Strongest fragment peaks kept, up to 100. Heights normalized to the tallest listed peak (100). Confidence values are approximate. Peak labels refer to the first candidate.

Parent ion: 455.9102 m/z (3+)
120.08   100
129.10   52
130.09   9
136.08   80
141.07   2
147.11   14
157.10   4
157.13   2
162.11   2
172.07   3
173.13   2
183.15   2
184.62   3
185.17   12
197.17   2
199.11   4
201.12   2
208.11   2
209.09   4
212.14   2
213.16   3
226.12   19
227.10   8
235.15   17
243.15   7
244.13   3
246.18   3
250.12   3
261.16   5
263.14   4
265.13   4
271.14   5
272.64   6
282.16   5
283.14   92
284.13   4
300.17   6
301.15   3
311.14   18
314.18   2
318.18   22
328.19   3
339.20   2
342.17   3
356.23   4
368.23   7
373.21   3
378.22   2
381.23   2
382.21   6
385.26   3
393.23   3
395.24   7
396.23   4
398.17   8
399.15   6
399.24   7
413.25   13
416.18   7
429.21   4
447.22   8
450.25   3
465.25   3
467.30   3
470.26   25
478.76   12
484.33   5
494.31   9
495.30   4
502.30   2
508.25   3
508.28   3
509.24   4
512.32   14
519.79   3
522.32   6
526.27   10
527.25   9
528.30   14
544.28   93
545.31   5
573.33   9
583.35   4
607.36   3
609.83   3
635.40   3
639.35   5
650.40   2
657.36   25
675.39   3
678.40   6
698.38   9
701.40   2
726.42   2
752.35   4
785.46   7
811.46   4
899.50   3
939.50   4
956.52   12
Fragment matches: 147.11 (y1); 261.16 (y2); 318.18 (y3); 447.22 (y4); 544.28 (y5); 272.64 (y5^2); 657.36 (y6); 785.46 (y7); 393.23 (y7^2); 899.50 (y8); 450.25 (y8^2); 956.52 (y9); 478.76 (y9^2); 528.30 (y10^2); 609.83 (y11^2); 311.14 (b2); 129.10 (y1-H2O); 130.09 (y1-NH3); 243.15 (y2-H2O); 244.13 (y2-NH3); 300.17 (y3-H2O); 301.15 (y3-NH3); 429.21 (y4-H2O); 526.27 (y5-H2O); 527.25 (y5-NH3); 639.35 (y6-H2O); 939.50 (y9-NH3); 519.79 (y10-NH3^2); 283.14 (a2); 382.21 (a3); 157.10 (internal-VG); 172.07 (internal-GN); 199.11 (internal-PE-CO); 209.09 (internal-PE-H2O); 227.10 (internal-PE); 235.15 (internal-YV-CO); 263.14 (internal-YV); 271.14 (internal-VGN); 284.13 (internal-PEG); 356.23 (internal-NKL); 398.17 (internal-PEGN); 399.24 (internal-VGNK); 413.25 (internal-GNKL); 120.08 (immonium F); 136.08 (immonium Y)
Sequence: FYVGNKLPEGNK
Conf.: confident
Modified residues: none; Molecular formula: C63H96N16O18; Precursor mass error: -0.1 ppm; Backbone bonds with an ion: 11 of 11; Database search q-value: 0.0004; Measured neutral mass: 1364.709 Da; Order not fixed by the main ion series: none

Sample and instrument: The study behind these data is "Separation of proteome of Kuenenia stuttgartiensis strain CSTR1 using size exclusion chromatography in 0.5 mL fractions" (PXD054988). Material from Candidatus Kuenenia stuttgartensis was analysed. Sample details: run type: fraction series; strain: CSTR1; material: cell extract; extract: size exclusion fraction F4 (0.5 mL); fraction: F4. The proteins were cleaved with trypsin. The measurements used Orbitrap Fusion as the mass spectrometer and HCD for fragmentation.